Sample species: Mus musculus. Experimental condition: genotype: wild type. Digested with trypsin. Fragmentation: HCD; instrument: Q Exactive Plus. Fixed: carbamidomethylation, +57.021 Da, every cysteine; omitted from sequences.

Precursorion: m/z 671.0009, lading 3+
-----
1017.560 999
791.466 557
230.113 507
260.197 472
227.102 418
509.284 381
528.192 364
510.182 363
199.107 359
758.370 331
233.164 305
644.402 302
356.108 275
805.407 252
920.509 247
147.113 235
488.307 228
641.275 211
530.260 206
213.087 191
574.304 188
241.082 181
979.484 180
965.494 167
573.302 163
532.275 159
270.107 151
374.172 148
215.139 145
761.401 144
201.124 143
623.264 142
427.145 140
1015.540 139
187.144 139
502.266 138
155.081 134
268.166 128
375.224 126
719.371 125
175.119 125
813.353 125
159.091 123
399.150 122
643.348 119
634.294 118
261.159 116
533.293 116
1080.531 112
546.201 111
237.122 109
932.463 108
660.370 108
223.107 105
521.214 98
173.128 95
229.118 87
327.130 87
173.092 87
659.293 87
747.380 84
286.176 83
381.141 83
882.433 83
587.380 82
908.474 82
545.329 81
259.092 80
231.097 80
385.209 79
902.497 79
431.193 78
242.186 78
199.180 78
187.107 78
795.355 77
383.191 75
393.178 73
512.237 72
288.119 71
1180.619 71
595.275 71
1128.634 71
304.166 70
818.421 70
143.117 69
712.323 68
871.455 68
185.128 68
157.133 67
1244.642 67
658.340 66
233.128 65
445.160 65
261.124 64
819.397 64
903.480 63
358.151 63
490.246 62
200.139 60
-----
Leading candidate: EEN(+0.98)ATIATYPEFGVLDLK
How sure: 99%
PTMs: deamidation on N3
Theoretical neutral mass: 2009.9834 Da
Precursor error: -1.2 ppm
Explained intensity: 44%
Bond coverage: 14 of 17
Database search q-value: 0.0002
Protein: Sodium/potassium-transporting ATPase subunit beta-3 (Atp1b3, P97370)
Protein's organism: Mus musculus
Neutral mass: 2009.981 Da
Order taken from the database: N3-A4, A7-T8
Fragment assignments:
y1	147.113
a2	231.097
b2-18	241.082
y2-18	242.186
b2	259.092
y2	260.197
internal-ATI-18	268.166
internal-N(+0.98)AT-18	270.107
internal-ATI	286.176
internal-N(+0.98)AT	288.119
internal-FGV	304.166
b3-18	356.108
internal-PEF	374.172
y3	375.224
internal-GVLD	385.209
b4-18	427.145
internal-PEFG	431.193
b4	445.160
y4	488.307
y9(2+)	509.284
b5-18	528.192
internal-PEFGV	530.260
b5	546.201
y5	587.380
b6-18	641.275
internal-PEFGVL	643.348
y6	644.402
b6	659.293
y7	791.466
y8-18	902.497
y8-17	903.480
y8	920.509
y9	1017.560
y10	1180.619